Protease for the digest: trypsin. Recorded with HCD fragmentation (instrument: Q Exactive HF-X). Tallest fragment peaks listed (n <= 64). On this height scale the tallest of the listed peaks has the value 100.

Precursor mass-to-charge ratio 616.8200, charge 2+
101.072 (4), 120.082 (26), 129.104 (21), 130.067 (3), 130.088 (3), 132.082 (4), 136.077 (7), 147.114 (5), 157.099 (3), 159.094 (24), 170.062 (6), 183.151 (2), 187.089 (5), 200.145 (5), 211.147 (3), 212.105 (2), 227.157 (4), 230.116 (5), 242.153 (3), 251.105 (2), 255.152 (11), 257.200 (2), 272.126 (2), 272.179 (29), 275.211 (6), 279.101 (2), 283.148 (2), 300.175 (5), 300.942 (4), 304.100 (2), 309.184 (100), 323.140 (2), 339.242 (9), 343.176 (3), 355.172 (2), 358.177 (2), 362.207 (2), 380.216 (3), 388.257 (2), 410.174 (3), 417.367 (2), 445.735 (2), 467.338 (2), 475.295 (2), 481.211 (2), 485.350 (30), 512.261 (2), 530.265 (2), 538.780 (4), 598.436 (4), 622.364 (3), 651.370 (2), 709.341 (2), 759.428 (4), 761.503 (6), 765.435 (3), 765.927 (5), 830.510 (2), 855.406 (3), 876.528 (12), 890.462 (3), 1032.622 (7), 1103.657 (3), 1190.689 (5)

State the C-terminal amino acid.
K = lysine.

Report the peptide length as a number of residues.
Residue count: 10.

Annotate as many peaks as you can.
147.114 y1, 362.207 y3, 475.295 y4, 622.364 y5, 759.428 y6, 380.216 y6++, 890.462 y7, 445.735 y7++, 538.780 y8++, 157.099 b2, 343.176 b3, 130.088 y1-NH3, 530.265 y8-NH3++, 129.104 a2, 120.082 F immonium, 159.094 W immonium

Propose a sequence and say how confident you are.
GVWMHFINTK [0.90]
Likely interfering peptide: WIQTQSAGVDYLPLKK (3+, m/z 616.35): 275.211 y2, 300.175 b2, 485.350 y4, 598.436 y5, 761.503 y6, 876.528 y7, 1032.622 y9, 1103.657 y10, 1190.689 y11